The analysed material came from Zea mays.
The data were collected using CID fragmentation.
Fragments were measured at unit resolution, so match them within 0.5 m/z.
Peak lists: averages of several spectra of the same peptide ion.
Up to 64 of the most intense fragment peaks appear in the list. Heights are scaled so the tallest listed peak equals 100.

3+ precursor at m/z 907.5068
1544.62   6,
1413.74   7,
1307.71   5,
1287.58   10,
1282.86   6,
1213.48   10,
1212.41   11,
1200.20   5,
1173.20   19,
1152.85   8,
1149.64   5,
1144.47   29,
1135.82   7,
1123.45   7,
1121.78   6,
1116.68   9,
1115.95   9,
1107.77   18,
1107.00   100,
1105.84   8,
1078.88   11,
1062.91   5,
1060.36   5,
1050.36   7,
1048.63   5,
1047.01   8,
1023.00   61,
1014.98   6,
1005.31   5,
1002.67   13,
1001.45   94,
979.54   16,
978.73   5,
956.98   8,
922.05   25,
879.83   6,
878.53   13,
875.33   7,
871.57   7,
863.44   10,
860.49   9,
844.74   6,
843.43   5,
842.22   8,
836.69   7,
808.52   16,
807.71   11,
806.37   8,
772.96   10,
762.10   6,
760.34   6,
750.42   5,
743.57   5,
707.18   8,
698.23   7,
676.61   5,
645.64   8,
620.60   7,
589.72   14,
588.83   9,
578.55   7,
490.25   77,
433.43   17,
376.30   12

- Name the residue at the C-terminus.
  Lysine [K].

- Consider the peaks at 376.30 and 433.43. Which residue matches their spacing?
  Observed 57.13, residue mass 57.02, matched to glycine (G).

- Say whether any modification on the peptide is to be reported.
  Yes (a TMT 6/10/11-plex tag on the N-terminus and a TMT 6/10/11-plex tag on K22).

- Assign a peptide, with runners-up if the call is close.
  (+229.16)-GVNFIQIPTTLMAQVDSSVGGK(+229.16)
How sure: 99%

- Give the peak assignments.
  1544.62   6 ?,
1413.74   7 b11,
1307.71   5 y11,
1287.58   10 ?,
1282.86   6 b10-18,
1213.48   10 ?,
1212.41   11 ?,
1200.20   5 ?,
1173.20   19 b21^2,
1152.85   8 ?,
1149.64   5 ?,
1144.47   29 b20^2,
1135.82   7 b20-18^2,
1123.45   7 ?,
1121.78   6 ?,
1116.68   9 ?,
1115.95   9 b19^2,
1107.77   18 ?,
1107.00   100 b19-18^2,
1105.84   8 y9,
1078.88   11 ?,
1062.91   5 ?,
1060.36   5 ?,
1050.36   7 ?,
1048.63   5 ?,
1047.01   8 ?,
1023.00   61 b17^2,
1014.98   6 ?,
1005.31   5 ?,
1002.67   13 ?,
1001.45   94 b7,
979.54   16 b16^2,
978.73   5 ?,
956.98   8 ?,
922.05   25 b15^2,
879.83   6 ?,
878.53   13 y7,
875.33   7 ?,
871.57   7 b6-17,
863.44   10 b14-18^2,
860.49   9 ?,
844.74   6 ?,
843.43   5 ?,
842.22   8 ?,
836.69   7 ?,
808.52   16 b13^2,
807.71   11 ?,
806.37   8 ?,
772.96   10 b12^2,
762.10   6 ?,
760.34   6 b5,
750.42   5 ?,
743.57   5 b5-17,
707.18   8 ?,
698.23   7 ?,
676.61   5 y5,
645.64   8 y11-18^2,
620.60   7 ?,
589.72   14 ?,
588.83   9 y10^2,
578.55   7 ?,
490.25   77 y3,
433.43   17 y2,
376.30   12 y1

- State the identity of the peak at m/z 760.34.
  The peak at m/z 760.34 is assigned to b5, which represents the first 5 residues (GVNFI), charge 1+.